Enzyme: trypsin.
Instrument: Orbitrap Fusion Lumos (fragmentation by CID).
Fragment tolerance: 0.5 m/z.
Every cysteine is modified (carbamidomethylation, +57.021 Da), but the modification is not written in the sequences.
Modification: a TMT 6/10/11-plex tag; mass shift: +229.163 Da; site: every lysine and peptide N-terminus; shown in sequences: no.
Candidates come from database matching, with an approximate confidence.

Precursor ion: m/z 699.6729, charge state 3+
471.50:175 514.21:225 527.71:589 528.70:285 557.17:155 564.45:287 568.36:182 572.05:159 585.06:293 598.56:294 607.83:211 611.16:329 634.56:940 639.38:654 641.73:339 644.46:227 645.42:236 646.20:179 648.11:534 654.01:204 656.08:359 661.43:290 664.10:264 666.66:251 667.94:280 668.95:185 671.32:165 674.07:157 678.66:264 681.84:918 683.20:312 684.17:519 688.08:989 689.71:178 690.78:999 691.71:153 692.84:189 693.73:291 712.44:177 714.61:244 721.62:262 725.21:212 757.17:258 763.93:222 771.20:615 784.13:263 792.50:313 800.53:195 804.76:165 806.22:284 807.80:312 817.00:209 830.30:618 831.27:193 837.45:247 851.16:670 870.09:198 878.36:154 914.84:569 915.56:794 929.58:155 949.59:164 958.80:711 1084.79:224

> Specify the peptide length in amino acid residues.
The peptide is 15 residues long.

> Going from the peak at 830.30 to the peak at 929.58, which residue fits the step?
Observed difference: 99.28. Matching residue: valine (V). Residue mass: 99.07.

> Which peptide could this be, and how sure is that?
HFIEQGINVCLCQSY
ID confidence: secure, 99%

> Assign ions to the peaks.
634.56 → b9++
958.80 → b14++
851.16 → b12++
830.30 → y6+
771.20 → b11++
527.71 → b7++
914.84 → b13++
585.06 → b8++
714.61 → b10++
514.21 → b2+
831.27 → y6+ isotope
471.50 → b6++
929.58 → y7+
557.17 → y4+

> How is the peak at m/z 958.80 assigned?
The m/z 958.80 peak is b14++, meaning the first 14 residues (HFIEQGINVCLCQS), charge 2+.

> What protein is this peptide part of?
Aspartate aminotransferase, mitochondrial (Got2, P00507), residues 263 to 277; the same sequence is also encoded elsewhere (other genes: 1).